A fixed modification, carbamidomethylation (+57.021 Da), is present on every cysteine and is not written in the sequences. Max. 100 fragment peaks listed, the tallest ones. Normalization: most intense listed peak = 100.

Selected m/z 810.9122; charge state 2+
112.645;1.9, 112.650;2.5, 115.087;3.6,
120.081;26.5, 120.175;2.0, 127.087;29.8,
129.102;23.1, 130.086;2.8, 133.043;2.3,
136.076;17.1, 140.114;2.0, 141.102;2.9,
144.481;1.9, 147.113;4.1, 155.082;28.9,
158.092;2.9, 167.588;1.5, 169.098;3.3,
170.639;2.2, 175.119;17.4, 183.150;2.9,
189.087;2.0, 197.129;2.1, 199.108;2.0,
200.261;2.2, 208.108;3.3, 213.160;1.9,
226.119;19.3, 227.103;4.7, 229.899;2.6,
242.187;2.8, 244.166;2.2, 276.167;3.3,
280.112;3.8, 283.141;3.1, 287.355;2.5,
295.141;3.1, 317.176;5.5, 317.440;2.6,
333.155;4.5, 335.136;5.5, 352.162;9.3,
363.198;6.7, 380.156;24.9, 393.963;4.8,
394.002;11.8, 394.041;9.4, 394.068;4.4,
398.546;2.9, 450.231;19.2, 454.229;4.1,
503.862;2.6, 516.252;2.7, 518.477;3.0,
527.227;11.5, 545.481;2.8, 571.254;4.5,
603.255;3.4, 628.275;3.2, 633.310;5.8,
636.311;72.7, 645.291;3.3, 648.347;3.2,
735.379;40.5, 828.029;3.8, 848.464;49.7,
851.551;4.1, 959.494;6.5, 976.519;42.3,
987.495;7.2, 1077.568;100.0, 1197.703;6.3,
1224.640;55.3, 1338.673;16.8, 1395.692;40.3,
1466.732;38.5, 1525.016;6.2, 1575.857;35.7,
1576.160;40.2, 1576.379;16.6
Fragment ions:
m/z 1077.568: y9
m/z 636.311: y5
m/z 1224.640: y10
m/z 848.464: y7
m/z 976.519: y8
m/z 735.379: y6
m/z 1395.692: y12
m/z 1466.732: y13
m/z 127.087: a2
m/z 155.082: b2
m/z 120.081: imm(F)
m/z 380.156: b5-NH3
m/z 226.119: b3
m/z 450.231: y4
m/z 175.119: y1
m/z 1338.673: y11
m/z 527.227: b6-NH3
m/z 363.198: y3
m/z 959.494: y8-NH3
m/z 208.108: b3-H2O
m/z 169.098: int PA
m/z 276.167: y2
m/z 628.275: b7-NH3
m/z 283.141: b4
m/z 141.102: int PA-CO
m/z 158.092: y1-NH3
m/z 189.087: int ST
m/z 213.160: int LV
Plausible peptides:
  GPAGNFTQLVWSSTR (0.99)
Elemental formula: C72H109N21O22; Calculated monoisotopic mass: 1619.8056 Da; Precursor mass error: +2.6 ppm; Explained intensity: 68%; Bond coverage: 13 of 14; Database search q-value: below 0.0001; Neutral mass: 1619.810 Da

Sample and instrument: The sample is from Schistosoma mansoni. Sample conditions: material: esophageal fragment; time: adult, 45 days after mouse infection. The digestion used trypsin.